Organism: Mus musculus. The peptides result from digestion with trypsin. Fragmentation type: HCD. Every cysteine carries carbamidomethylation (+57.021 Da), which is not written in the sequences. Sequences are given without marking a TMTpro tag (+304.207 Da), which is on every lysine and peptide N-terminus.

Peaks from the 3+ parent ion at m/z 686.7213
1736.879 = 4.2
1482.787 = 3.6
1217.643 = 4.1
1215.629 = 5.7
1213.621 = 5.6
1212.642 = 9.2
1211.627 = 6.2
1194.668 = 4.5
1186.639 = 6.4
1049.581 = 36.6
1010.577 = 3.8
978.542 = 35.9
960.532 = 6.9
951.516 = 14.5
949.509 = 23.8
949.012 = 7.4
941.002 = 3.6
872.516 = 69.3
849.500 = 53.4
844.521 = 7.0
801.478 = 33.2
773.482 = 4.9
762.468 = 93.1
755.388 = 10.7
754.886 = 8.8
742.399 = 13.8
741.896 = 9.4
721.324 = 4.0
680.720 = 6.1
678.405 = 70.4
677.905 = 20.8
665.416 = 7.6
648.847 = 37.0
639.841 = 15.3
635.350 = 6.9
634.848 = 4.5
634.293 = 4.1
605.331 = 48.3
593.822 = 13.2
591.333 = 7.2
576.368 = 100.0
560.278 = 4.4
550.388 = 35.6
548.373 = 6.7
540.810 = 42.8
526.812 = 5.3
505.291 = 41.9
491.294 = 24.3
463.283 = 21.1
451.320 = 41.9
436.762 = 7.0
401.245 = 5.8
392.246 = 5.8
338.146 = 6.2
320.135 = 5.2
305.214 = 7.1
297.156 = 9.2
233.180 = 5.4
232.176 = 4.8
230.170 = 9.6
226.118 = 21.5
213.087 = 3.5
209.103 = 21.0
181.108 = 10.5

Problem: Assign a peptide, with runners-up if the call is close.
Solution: SALPQAHAESPDVK 99%

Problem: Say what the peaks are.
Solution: 181.108 = internal AH-CO | 209.103 = internal AH | 213.087 = internal PD | 226.118 = internal PQ | 297.156 = internal PQA | 305.214 = intact tag | 320.135 = internal HAE-H2O | 338.146 = internal HAE | 392.246 = b1 | 451.320 = y1 | 463.283 = b2 | 505.291 = b7²⁺ | 540.810 = b8²⁺ | 548.373 = a3 | 550.388 = y2 | 576.368 = b3 | 593.822 = y8²⁺ | 605.331 = b9²⁺ | 634.293 = internal PQAHAE | 639.841 = b10-H2O²⁺ | 648.847 = b10²⁺ | 665.416 = y3 | 680.720 = precursor-H2O³⁺ | 741.896 = y11²⁺ | 742.399 = y11²⁺ M+1 | 754.886 = b12²⁺ | 755.388 = b12²⁺ M+1 | 762.468 = y4 | 773.482 = a5 | 801.478 = b5 | 844.521 = a6 | 849.500 = y5 | 872.516 = b6 | 960.532 = y6-H2O | 978.542 = y6 | 1049.581 = y7 | 1186.639 = y8 | 1482.787 = y11

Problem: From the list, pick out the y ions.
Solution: y1, y2, y3, y4, y5, y6, y7, y8 and y11.